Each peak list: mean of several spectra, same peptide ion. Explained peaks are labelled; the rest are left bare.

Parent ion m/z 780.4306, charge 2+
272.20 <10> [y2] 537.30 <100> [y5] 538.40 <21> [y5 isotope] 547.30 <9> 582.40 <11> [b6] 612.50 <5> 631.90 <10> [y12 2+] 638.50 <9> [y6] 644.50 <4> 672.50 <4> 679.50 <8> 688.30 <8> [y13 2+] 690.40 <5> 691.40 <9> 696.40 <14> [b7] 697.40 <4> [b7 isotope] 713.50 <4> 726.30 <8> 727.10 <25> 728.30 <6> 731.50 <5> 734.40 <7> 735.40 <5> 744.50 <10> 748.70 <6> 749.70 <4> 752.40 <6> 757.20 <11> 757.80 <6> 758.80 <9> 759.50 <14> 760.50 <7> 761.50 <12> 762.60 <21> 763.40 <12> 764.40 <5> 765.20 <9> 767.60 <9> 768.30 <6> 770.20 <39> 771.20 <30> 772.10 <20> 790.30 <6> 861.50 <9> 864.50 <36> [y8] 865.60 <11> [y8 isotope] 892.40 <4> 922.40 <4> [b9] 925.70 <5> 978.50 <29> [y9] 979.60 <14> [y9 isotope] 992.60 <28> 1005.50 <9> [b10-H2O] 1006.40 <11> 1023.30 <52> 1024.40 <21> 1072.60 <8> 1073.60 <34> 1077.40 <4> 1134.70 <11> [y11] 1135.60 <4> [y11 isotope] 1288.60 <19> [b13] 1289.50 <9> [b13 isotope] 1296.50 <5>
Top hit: ALLQGVNPETPPAPR
P(correct): 99%
Alternatives: none
Modifications: none
Backbone bonds with an ion: 8 of 14
Protein match: Voltage-dependent calcium channel gamma-6 subunit (Cacng6, Q8VHW7)
Protein positions: 198-212
Species: Rattus norvegicus
Order not shown by the fragments: A1-L2, G5-V6, P8-E9, P11-A13, P14-R15

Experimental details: Sample species: Rattus norvegicus. Tandem mass spectra were obtained by CID. Low-resolution MS/MS; allow 0.5 m/z on fragment masses.